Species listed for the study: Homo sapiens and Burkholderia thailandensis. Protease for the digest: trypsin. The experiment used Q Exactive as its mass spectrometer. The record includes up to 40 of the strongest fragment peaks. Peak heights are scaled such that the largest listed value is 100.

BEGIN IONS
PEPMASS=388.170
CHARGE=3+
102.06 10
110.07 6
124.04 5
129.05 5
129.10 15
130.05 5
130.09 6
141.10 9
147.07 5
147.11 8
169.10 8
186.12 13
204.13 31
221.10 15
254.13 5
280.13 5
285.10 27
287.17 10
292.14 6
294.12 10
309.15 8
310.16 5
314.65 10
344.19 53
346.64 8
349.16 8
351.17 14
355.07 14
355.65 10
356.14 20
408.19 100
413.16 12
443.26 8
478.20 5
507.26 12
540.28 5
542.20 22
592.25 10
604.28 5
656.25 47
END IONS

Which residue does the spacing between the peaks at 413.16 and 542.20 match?
Measured gap 129.04 versus residue mass 129.04: a match to glutamate (E).

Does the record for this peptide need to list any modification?
Yes: oxidation on M1 and oxidation on M9.

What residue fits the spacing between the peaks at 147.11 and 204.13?
Observed 57.02, residue mass 57.02, matched to glycine (G).

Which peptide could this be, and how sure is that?
M[Oxidation]HAGENVGM[Oxidation]GK
Estimated confidence: 99%

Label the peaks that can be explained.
{"102.06": "immonium E", "110.07": "immonium H", "129.10": "y1-H2O", "130.09": "y1-NH3", "147.11": "y1", "186.12": "y2-H2O", "204.13": "y2", "221.10": "b2-CH4SO", "254.13": "y5^2", "285.10": "b2", "287.17": "y3-CH4SO", "292.14": "b3-CH4SO", "344.19": "y4-CH4SO", "349.16": "b4-CH4SO", "351.17": "y3", "356.14": "b3", "408.19": "y4", "413.16": "b4", "443.26": "y5-CH4SO", "478.20": "b5-CH4SO", "507.26": "y5", "542.20": "b5", "592.25": "b6-CH4SO", "604.28": "y6-NH3", "656.25": "b6"}

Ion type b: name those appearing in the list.
b2, b3, b4, b5 and b6.

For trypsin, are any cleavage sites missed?
None.